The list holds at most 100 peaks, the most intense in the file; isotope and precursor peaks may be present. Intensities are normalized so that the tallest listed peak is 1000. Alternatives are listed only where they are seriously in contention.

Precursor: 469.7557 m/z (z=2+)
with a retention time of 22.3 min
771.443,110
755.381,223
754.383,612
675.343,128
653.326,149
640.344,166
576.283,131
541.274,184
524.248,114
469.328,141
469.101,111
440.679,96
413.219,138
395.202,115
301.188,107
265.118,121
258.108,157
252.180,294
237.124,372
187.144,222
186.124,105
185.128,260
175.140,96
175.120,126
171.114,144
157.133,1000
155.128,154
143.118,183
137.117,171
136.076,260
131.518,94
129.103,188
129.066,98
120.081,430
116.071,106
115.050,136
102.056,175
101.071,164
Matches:
1) AINVQEEK[Label:13C(6)15N(2)]	near certain
PTMs: a heavy SILAC label on K8 | Monoisotopic mass: 937.4960 Da | Error: +0.9 ppm | Cleavages seen: 5 of 7 | Precursor neutral mass: 937.497 Da
Peak annotations: 157.133 a2 | 754.383 y6 | 185.128 b2 | 755.381 y6 M+1 | 541.274 y4 | 102.056 imm(E) | 137.117 y1-H2O | 640.344 y5 | 101.071 imm(Q) | 155.128 y1 | 413.219 y3 | 395.202 y3-H2O | 524.248 y4-NH3

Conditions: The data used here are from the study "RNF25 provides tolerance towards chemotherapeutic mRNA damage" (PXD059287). Material from Homo sapiens was analysed. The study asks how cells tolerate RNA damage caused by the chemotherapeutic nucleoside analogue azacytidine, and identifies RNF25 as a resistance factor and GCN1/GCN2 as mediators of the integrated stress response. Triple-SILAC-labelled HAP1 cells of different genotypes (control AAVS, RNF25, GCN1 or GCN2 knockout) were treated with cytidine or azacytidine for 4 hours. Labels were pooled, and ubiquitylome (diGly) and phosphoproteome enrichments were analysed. The sample: strain: HAP1; material: cells; dose: 5 µM; time: 4 hours; extract: diGly (ubiquitin remnant) peptide enrichment. Enzyme used for proteolysis: trypsin. The spectra come from Q Exactive Plus, and fragmentation was by HCD.